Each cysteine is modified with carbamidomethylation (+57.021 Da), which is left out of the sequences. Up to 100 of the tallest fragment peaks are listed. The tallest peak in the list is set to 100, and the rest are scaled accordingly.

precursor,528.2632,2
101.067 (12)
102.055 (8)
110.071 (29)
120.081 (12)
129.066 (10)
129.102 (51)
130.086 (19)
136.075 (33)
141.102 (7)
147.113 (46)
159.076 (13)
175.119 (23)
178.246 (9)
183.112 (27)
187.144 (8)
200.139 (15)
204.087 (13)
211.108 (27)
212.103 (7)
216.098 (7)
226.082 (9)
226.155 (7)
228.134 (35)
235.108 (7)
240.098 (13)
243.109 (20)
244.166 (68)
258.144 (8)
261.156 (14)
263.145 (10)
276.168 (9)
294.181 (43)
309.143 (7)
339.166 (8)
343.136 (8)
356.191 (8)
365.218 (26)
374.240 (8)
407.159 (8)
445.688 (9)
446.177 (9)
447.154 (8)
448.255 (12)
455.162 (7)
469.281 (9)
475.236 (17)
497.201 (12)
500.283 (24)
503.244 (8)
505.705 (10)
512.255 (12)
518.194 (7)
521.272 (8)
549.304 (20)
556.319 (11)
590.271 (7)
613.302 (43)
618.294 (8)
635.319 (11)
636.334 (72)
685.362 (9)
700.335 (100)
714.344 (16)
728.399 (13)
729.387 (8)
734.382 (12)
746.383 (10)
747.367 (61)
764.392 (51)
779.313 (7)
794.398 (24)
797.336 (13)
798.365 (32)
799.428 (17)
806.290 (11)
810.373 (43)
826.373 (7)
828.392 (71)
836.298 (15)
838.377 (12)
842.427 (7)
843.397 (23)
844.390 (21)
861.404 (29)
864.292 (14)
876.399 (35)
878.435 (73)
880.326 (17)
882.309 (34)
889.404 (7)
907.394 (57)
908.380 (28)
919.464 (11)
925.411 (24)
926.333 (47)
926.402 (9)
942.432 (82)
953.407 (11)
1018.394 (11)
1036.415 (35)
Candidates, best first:
  INQSTM(+15.99)AFK, probability 99%
Chemical formula: C45H74N12O15S
Theoretical neutral mass: 1054.5117 Da
Backbone bonds with an ion: 8 of 8
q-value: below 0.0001
Protein: Transgelin (g.10536, A0A1B6FMU2)
Neutral mass: 1054.512 Da
Residues whose order the peaks leave open: none
Peak annotations:
147.113  y1
294.181  y2
365.218  y3
512.255  y4
613.302  y5
700.335  y6
828.392  y7
942.432  y8
228.134  b2
356.191  b3
129.102  y1-H2O
130.086  y1-NH3
448.255  y4-CH4SO
549.304  y5-CH4SO
636.334  y6-CH4SO
764.392  y7-CH4SO
878.435  y8-CH4SO
925.411  y8-NH3
211.108  b2-NH3
339.166  b3-NH3
200.139  a2
407.159  STM(+15.99)A internal
120.081  immonium F

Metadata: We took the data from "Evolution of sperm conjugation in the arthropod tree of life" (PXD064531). The sample: organism: Cuerna striata; material: spermatostyles (pooled from several males); extract: SDS-PAGE gel slice, in-gel tryptic digest; fraction: gel slice 4. Proteins were cut into peptides with trypsin. Instrument of acquisition: Orbitrap Fusion Lumos.